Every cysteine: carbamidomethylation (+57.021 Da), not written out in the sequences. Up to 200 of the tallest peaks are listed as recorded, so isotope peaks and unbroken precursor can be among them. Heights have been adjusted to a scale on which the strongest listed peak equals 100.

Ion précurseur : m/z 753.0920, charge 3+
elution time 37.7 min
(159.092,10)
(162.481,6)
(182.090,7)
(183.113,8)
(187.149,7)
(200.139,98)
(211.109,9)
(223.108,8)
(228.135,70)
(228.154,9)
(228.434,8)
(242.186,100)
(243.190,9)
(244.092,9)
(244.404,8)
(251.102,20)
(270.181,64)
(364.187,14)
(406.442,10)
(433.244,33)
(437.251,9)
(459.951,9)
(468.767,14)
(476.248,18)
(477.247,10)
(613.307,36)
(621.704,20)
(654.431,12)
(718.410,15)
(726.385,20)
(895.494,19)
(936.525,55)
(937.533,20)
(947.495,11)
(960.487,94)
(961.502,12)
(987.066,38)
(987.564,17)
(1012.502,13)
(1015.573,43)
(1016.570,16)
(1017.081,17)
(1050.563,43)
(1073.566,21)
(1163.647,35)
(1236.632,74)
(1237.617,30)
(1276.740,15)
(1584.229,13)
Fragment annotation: y6 (476.248), y7 (613.307), y8 (726.385), y10 (936.525), y10^2 (468.767), y11 (1050.563), y12 (1163.647), y13 (1276.740), y20^2 (987.066), y21^2 (1015.573), b2 (228.135), b2-17 (211.109), a2 (200.139), y6 isotope (477.247), y10 isotope (937.533), y20^2 isotope (987.564)
Candidate: NLGPSASLQLLLNPLLHGSAGGK, 0.90
Mods: none
Chemical formula: C100H169N29O30
Calculated monoisotopic mass: 2256.2590 Da
Error: -2.1 ppm
Source protein: Ribonucleoprotein PTB-binding 1 (RAVER1, Q8IY67)
Residues: 336-358
Species: Homo sapiens

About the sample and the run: The sample was prepared from Homo sapiens. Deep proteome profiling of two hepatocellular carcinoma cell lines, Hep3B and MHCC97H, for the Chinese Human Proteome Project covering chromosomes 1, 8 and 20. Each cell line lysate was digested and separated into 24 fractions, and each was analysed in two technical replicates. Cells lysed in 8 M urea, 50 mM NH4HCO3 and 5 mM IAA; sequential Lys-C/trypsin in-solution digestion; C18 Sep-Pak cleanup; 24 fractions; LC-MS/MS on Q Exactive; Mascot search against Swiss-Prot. Sample conditions: run type: fraction series; strain: Hep3B; material: cells; health: hepatocellular carcinoma; method: Q Exactive, data-dependent LC-MS/MS; fraction: fraction 22. Fragmentation | HCD.